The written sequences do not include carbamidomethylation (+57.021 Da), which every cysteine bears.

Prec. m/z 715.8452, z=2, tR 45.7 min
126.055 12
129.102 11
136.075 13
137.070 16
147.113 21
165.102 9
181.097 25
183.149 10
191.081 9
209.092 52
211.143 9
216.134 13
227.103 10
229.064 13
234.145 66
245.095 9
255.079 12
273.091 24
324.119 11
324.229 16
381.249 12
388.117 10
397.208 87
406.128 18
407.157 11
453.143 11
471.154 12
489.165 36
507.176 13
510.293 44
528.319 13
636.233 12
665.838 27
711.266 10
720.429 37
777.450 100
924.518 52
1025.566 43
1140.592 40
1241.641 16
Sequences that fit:
1) (+42.01)-M(+15.99)TDTFGPIIYSK: 0.90
Molecular formula: C65H99N13O21S | Bond coverage: 10 of 11 | Precursor neutral mass: 1429.676 Da
What each peak is:
* 129.10 = y1-H2O
* 136.08 = imm Y
* 147.11 = y1
* 183.15 = int PI-CO
* 211.14 = int PI
* 216.13 = y2-H2O
* 227.10 = b2-CH4SO
* 234.15 = y2
* 273.09 = b2-H2O
* 324.23 = int PII
* 381.25 = int GPII
* 388.12 = b3-H2O
* 397.21 = y3
* 406.13 = b3
* 489.17 = b4-H2O
* 507.18 = b4
* 510.29 = y4
* 636.23 = b5-H2O
* 711.27 = b6
* 720.43 = y6
* 777.45 = y7
* 924.52 = y8
* 1025.57 = y9
* 1140.59 = y10
* 1241.64 = y11

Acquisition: Sampled organism(s): Flavobacterium johnsoniae UW101. Experimental condition: strain: UW101; extract: SDS-PAGE gel bands, trypsin digest. Proteins were cut into peptides with trypsin. Which instrument? Orbitrap Fusion Lumos.